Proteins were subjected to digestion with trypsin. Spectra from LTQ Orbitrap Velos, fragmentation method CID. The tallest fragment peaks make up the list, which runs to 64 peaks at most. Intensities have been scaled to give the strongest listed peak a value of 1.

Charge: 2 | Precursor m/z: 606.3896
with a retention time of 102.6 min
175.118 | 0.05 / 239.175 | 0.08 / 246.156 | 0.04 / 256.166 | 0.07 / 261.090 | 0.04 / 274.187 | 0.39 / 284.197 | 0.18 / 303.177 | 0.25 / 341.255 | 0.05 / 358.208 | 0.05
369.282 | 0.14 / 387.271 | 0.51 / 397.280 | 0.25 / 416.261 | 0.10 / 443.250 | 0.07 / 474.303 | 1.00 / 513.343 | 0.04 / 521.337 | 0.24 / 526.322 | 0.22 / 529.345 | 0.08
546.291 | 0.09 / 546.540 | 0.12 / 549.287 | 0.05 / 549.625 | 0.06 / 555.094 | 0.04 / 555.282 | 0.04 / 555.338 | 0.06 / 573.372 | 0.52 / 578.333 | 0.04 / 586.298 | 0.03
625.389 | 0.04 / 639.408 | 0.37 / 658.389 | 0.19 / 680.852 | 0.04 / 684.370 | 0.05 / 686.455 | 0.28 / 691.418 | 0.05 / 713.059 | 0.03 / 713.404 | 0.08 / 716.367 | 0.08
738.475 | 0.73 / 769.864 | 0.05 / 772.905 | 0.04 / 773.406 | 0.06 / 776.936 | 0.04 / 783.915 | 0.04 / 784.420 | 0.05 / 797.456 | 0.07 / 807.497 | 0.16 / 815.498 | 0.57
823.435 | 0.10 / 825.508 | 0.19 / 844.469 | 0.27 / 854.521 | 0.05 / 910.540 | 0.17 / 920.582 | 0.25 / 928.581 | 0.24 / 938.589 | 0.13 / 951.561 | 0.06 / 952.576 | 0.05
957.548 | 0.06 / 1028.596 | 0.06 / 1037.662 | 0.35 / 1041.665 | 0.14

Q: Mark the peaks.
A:
  474.303 y4
  738.475 b7
  815.498 y7
  573.372 y5
  387.271 y3
  274.187 y2
  639.408 b6
  1037.662 b10
  686.455 y6
  397.280 b4
  920.582 b9-H2O
  521.337 y9 2+
  928.581 y8
  526.322 b5
  825.508 b8
  284.197 b3
  807.497 b8-H2O
  1041.665 y9
  938.589 b9
  175.118 y1

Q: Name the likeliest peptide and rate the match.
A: VALIQ[+0.9840]LVSLVR
ID confidence: firm

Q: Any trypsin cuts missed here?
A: None present.

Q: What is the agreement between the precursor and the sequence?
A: The theoretical value, m/z 606.3897, yields a relative error of -0.2 ppm.